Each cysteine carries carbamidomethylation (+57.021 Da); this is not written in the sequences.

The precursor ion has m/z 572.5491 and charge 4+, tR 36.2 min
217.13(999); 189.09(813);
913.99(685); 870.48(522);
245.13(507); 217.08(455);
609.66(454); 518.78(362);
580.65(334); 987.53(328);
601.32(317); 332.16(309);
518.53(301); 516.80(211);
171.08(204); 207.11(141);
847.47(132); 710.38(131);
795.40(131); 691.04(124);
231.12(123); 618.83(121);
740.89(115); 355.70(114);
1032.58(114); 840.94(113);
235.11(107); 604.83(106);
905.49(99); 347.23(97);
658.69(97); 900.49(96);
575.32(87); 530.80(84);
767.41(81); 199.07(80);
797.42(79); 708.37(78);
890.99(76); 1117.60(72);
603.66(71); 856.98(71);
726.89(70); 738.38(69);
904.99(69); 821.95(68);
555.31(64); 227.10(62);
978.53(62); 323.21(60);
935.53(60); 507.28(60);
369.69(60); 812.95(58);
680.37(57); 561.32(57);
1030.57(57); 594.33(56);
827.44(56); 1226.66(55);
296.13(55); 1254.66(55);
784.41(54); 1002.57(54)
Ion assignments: 217.13 [internal PF-CO], 189.09 [a2], 913.99 [y16++], 870.48 [y15++], 245.13 [internal PF], 217.08 [b2], 609.66 [y16+++], 518.78 [y18++++ isotope], 580.65 [y15+++], 987.53 [y17++], 332.16 [internal PFS], 518.53 [y18++++], 516.80 [y9++], 207.11 [internal FS-CO], 710.38 [y6], 691.04 [y18+++], 355.70 [y6++], 1032.58 [y9], 235.11 [internal FS], 905.49 [y16-H2O++ isotope], 347.23 [y3], 658.69 [y17+++], 199.07 [b2-H2O], 708.37 [internal PS(fo)LRPE], 904.99 [y16-H2O++], 821.95 [y14++], 555.31 [y5-H2O], 227.10 [internal EP], 978.53 [y17-H2O++], 323.21 [internal PPK], 935.53 [y8], 812.95 [y14-H2O++], 296.13 [b3-H2O]
Candidate: SEPFSPS(fo)LRPEPPKHPESIK (confidence 0.35)
Observed mass: 2286.167 Da

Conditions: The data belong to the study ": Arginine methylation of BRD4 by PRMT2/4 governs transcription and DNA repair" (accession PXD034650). Biological source: Homo sapiens. Sample details: strain: HEK293T; material: Myc-BRD4 immunoprecipitate gel band; genotype: overexpression of Myc-BRD4. Cleavage enzyme: trypsin. Tandem mass spectra were obtained on Orbitrap Fusion Lumos by means of HCD fragmentation.